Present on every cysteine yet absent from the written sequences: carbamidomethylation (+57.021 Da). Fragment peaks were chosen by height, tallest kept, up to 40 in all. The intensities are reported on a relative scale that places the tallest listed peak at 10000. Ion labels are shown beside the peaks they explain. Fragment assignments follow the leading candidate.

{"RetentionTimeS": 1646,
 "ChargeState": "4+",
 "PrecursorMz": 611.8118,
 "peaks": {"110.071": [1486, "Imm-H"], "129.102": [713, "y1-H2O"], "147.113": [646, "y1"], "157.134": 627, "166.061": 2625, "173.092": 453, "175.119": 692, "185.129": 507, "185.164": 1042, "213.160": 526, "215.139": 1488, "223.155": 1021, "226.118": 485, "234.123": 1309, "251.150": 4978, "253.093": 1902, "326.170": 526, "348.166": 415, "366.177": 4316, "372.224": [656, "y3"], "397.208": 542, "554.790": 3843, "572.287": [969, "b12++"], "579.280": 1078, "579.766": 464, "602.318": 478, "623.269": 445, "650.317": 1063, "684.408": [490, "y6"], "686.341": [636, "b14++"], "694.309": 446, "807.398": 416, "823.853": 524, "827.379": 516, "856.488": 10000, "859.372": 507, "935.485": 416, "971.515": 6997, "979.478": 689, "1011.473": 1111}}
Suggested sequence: GARPGPGLHDNAIDSGSSAAQLPQK - 0.60

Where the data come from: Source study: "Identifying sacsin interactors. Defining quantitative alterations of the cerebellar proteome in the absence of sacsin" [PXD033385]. The study covers Homo sapiens and Mus musculus. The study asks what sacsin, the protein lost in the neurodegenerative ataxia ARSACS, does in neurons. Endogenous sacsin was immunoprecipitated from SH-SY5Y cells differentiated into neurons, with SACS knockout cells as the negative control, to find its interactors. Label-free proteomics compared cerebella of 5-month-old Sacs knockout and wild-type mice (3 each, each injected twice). Sample details: strain: C57BL/6; material: cerebellum; genotype: Sacs knockout; extract: whole tissue lysate (8 M urea); method: Orbitrap Exploris 480. The peptides come from proteins digested with trypsin. The method of fragmentation was HCD.